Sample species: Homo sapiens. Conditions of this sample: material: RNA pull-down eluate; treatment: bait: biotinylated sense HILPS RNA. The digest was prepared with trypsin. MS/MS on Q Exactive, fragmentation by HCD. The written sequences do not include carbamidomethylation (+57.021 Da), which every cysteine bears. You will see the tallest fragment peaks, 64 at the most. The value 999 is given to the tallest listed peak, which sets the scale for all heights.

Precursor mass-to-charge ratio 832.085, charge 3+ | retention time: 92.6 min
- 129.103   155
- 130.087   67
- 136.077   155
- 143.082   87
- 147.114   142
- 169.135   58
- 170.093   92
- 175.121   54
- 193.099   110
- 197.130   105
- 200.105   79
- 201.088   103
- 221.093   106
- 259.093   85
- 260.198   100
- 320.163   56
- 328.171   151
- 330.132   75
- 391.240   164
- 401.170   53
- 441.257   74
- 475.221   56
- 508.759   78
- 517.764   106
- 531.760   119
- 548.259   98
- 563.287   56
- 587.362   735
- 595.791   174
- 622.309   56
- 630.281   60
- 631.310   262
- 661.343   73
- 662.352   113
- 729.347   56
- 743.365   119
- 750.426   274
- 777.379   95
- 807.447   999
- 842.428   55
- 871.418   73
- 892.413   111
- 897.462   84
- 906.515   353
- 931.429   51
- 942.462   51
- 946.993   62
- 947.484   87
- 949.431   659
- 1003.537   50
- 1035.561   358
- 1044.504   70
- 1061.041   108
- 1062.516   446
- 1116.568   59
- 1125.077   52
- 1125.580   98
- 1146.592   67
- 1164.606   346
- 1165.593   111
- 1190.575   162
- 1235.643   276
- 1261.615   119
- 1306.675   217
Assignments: 147.114 (y1 +K) | 260.198 (y2 +I) | 391.240 (y3 +M) | 221.093 (b2 +GY) | 320.163 (b3 +V) | 563.287 (b5 +KD) | 662.352 (b6 +V) | 777.379 (b7 +D) | 892.413 (b8 +D) | 949.431 (b9 +G) | 475.221 (b9++) | 1062.516 (b10 +L) | 531.760 (b10++) | 1190.575 (b11 +Q) | 595.791 (b11++) | 1261.615 (b12 +A) | 631.310 (b12++) | 129.103 (y1-H2O) | 130.087 (y1-NH3) | 508.759 (y9-NH3++) | 931.429 (b9-H2O) | 1044.504 (b10-H2O) | 622.309 (b12-H2O++) | 193.099 (a2) | 330.132 (internal DVD) | 401.170 (internal DDGL) | 136.077 (Imm-Y)
Suggested sequence: GYVKDVDDGLQAAEE[Dehydrated]VGYP[Oxidation]VMIK
Match confidence: 0.65
Alternatives: GYVKDVDDGLQAAEE[Dehydrated]VGYPVM[Oxidation]IK - 0.10; GYVKDVDDGLQAAE[Dehydrated]EVGYPVM[Oxidation]IK - 0.10
Organism: Homo sapiens
Neutral mass: 2493.233 Da